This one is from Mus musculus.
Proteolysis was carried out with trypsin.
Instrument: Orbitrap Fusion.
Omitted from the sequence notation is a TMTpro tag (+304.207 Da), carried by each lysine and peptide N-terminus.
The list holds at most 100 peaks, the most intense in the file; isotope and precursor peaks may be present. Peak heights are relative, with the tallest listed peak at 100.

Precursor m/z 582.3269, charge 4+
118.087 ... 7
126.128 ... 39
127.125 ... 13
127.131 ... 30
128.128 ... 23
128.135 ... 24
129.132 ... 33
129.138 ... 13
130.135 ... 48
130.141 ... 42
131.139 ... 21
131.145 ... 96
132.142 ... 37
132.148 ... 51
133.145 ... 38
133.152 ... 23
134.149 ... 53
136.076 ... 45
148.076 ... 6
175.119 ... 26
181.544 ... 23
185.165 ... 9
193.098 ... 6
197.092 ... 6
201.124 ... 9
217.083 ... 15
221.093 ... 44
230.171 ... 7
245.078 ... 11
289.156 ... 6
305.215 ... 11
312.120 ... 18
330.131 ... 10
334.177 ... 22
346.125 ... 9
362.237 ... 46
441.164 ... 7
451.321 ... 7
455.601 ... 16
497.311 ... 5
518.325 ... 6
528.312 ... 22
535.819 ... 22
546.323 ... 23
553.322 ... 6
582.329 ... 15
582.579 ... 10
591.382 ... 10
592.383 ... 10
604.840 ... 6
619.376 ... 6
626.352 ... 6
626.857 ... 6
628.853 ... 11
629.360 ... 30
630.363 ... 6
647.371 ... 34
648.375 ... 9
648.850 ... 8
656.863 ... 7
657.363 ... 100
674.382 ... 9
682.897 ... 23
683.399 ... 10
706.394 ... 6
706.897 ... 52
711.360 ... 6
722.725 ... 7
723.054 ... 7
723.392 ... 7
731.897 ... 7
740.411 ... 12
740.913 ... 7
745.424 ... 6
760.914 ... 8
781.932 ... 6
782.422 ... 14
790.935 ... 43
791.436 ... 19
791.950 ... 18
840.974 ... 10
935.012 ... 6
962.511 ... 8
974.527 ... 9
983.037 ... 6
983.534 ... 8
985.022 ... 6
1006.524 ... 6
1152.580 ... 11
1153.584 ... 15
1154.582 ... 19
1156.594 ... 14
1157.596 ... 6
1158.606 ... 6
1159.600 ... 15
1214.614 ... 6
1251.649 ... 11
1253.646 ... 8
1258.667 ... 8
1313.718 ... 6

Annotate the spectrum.
175.12 = y1 +R | 497.31 = y5^2+ | 626.35 = y7^2+ +EE | 682.90 = y8^2+ +L | 455.60 = y8^3+ | 740.41 = y9^2+ +D | 790.94 = y10^2+ +T | 983.04 = y14^2+ | 362.24 = b1 +G | 546.32 = b3 +PS | 647.37 = b4 +T | 962.51 = b7 +VTD | 553.32 = y6-NH3^2+ | 674.38 = y8-NH3^2+ | 731.90 = y9-NH3^2+ | 781.93 = y10-H2O^2+ | 782.42 = y10-NH3^2+ | 974.53 = y14-NH3^2+ | 528.31 = b3-H2O | 629.36 = b4-H2O | 518.33 = a3 | 619.38 = a4 | 582.33 = parent^4+ | 305.22 = whole tag | 126.13 = reporter | 127.13 = reporter | 127.13 = reporter | 128.13 = reporter | 128.14 = reporter | 129.13 = reporter | 129.14 = reporter | 130.14 = reporter | 130.14 = reporter | 131.14 = reporter | 131.15 = reporter | 132.14 = reporter | 132.15 = reporter | 133.15 = reporter | 133.15 = reporter | 134.15 = reporter | 582.58 = parent^4+ isotope | 626.86 = y7^2+ isotope | 630.36 = b4-H2O isotope | 648.38 = b4 isotope | 683.40 = y8^2+ isotope | 740.91 = y9^2+ isotope | 791.44 = y10^2+ isotope | 983.53 = y14^2+ isotope

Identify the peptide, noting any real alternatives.
#1 GPSTVTDLEETKRER (firm)

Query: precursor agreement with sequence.
Expected m/z 582.3269; deviation 0.0 ppm.

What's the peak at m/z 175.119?
The m/z 175.119 peak is y1, meaning the last residue (R), charge 1+.

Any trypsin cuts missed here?
The missed-cleavage count is 2, with no cut after K12 and R13.

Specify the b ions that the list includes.
b1, b3, b4 and b7.